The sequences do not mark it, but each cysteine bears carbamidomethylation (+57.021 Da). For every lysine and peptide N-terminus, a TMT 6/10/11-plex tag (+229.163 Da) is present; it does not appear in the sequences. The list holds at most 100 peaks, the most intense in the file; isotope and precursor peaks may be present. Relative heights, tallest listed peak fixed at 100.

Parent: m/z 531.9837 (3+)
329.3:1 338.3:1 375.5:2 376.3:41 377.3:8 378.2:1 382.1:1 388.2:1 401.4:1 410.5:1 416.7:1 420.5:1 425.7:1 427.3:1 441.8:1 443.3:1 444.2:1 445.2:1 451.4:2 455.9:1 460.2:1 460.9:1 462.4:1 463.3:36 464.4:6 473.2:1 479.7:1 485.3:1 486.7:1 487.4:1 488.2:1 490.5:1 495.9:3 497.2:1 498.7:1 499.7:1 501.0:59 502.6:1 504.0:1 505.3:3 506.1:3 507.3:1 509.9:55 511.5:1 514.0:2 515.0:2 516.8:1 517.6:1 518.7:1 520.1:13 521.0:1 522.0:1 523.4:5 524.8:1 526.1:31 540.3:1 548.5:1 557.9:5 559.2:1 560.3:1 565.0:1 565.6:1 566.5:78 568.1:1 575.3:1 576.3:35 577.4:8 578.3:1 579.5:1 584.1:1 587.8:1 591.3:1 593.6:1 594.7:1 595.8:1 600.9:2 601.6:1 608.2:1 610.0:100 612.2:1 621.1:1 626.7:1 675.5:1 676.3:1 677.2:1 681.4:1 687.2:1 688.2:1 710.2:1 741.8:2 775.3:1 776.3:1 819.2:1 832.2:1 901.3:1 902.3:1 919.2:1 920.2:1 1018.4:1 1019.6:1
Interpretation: NFNAVGSVLSK (prob. 90%)
Calculated monoisotopic mass: 1592.9292 Da
Precursor error: +0.1 ppm
Intensity explained: 81%
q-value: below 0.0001
Protein match: Vacuolar protein sorting-associated protein 33A (Vps33a, Q9D2N9)
Protein positions: 305-315
Residues the ladder does not order: N1-V8
Annotated peaks: y1 (376.3); y1+i (377.3); y2 (463.3); y2+i (464.4); b8-H2O^2 (501.0); b8^2 (509.9); precursor-H2O^3 (526.1); b9^2 (566.5); y3 (576.3); b10^2 (610.0)

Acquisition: The sample was sourced from Mus musculus. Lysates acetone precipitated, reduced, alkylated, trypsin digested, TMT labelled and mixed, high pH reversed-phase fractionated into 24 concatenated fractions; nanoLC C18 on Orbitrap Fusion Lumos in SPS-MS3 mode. Proteins were proteolysed with trypsin. Frag. method: CID. Fragment tolerance: 0.5 m/z.